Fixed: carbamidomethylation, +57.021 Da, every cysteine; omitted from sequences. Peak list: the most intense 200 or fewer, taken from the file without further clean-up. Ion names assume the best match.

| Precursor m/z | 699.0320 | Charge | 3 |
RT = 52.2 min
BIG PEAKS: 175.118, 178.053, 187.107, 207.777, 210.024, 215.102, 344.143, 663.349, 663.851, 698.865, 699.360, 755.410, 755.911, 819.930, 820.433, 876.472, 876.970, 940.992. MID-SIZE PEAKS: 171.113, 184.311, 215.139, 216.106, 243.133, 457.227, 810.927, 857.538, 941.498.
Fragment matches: [(175.118, "y1 +R"), (663.349, "y11++"), (755.410, "y13++ +IA"), (819.930, "y14++ +E"), (876.472, "y15++ +L"), (940.992, "y16++ +E"), (215.102, "b2 +DV"), (344.143, "b3 +E"), (457.227, "b4 +L"), (810.927, "y14-H2O++"), (187.107, "a2"), (171.113, "int(GL)"), (215.139, "int(EL-CO)"), (243.133, "int(EL)"), (216.106, "b2 M+1"), (663.851, "y11++ M+1"), (755.911, "y13++ M+1"), (820.433, "y14++ M+1"), (876.970, "y15++ M+1"), (941.498, "y16++ M+1")]
What it could be:
- DVELEIAPSGLELRPWDR, good
Theoretical neutral mass: 2094.0746 Da; Matched intensity: 73%; Bonds covered: 6 of 17; Taxon: Amycolatopsis mediterranei; Order not fixed by the main ion series: D1-V2, I6-A7, P8-D17

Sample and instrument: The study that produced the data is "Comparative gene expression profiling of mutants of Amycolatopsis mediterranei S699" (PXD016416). Sample from Amycolatopsis mediterranei S699. Cells lysed in SDS/DTT buffer with heat-freeze cycles and bead beating, acetone/TCA precipitation, trypsin digestion (in-solution or in-gel), nanoLC C18 reversed-phase with data-dependent MS/MS on an Orbitrap. Conditions of this sample: material: cells. The proteins had been digested by trypsin. Data were collected on Q Exactive.